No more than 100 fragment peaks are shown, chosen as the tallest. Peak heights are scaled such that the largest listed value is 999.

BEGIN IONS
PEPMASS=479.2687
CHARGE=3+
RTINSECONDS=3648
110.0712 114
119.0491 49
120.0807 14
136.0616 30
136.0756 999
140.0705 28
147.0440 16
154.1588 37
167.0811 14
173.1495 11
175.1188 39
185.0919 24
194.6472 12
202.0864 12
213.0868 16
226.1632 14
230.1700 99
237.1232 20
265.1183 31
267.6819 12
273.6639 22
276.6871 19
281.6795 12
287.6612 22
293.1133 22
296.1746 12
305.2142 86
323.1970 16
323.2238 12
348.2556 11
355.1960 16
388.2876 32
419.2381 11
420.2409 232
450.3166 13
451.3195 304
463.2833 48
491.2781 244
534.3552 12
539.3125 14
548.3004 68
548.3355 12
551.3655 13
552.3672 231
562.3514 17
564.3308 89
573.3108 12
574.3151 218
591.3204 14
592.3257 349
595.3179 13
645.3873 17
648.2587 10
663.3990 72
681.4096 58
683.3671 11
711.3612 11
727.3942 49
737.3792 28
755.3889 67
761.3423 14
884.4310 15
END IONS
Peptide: [+304.2071]-FSESETK[+304.2071], probability 85%; alternatively none of these, probability 15%
Mods: a TMTpro tag on the N-terminus and a TMTpro tag on K7
Elemental formula: C51[13C]14H104N10[15N]4O21
Share of listed intensity explained: 24%
Backbone bonds with an ion: 4 of 6
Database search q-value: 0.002
From protein: Serpin B5 (SERPINB5, P36952)
Protein positions: 175-181
Species: Homo sapiens
Precursor neutral mass: 1434.784 Da
Residues whose order the peaks leave open: F1-S2, E3-S4
Peak labels:
* 451.3195 = y1
* 226.1632 = y1++
* 552.3672 = y2
* 276.6871 = y2++
* 681.4096 = y3
* 539.3125 = b2
* 755.3889 = b4
* 884.4310 = b5
* 534.3552 = y2-H2O
* 267.6819 = y2-H2O++
* 663.3990 = y3-H2O
* 737.3792 = b4-H2O
* 727.3942 = a4
* 120.0807 = immonium F
* 305.2142 = intact tag

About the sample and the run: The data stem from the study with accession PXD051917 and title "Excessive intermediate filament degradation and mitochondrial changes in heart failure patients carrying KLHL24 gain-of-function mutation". Biological source: Homo sapiens. Protease for the digest: trypsin. The peptide ions were fragmented by HCD; the mass spectrometer was Orbitrap Exploris 480.